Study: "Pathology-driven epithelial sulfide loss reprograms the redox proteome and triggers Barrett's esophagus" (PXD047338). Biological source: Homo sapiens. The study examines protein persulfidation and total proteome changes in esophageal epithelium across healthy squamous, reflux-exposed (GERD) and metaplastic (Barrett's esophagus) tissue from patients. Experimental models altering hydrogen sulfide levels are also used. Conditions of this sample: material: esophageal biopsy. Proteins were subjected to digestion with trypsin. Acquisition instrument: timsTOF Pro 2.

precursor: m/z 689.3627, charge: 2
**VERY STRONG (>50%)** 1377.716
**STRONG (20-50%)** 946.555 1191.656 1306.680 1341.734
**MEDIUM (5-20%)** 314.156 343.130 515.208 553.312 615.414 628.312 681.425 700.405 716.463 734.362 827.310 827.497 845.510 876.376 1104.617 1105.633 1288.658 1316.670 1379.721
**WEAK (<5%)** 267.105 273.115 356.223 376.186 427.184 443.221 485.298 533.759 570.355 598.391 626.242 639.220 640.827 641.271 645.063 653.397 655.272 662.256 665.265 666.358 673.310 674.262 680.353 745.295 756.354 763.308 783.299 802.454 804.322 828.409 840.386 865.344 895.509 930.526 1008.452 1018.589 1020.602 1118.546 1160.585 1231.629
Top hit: AN[Deamidated]SSATETINKLK
P(correct): 95%
Monoisotopic mass: 1376.7147 Da | Precursor mass error: -2.8 ppm | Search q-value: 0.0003 | Source protein: Desmoplakin (DSP, P15924) | Protein positions: 1517-1529 | Residues the ladder does not order: S4-A5, I9-K11
Peak identities:
ion	m/z
b4-H2O	343.130
b6-H2O	515.208
y5-NH3	598.391
y5	615.414
b7	662.256
p-H2O++	680.353
y6	716.463
b8-H2O	745.295
b8	763.308
y7-H2O	827.497
y7	845.510
y8	946.555
y10	1104.617
b11	1118.546
y11	1191.656
b12	1231.629
y12-H2O	1288.658
y12	1306.680
p	1377.716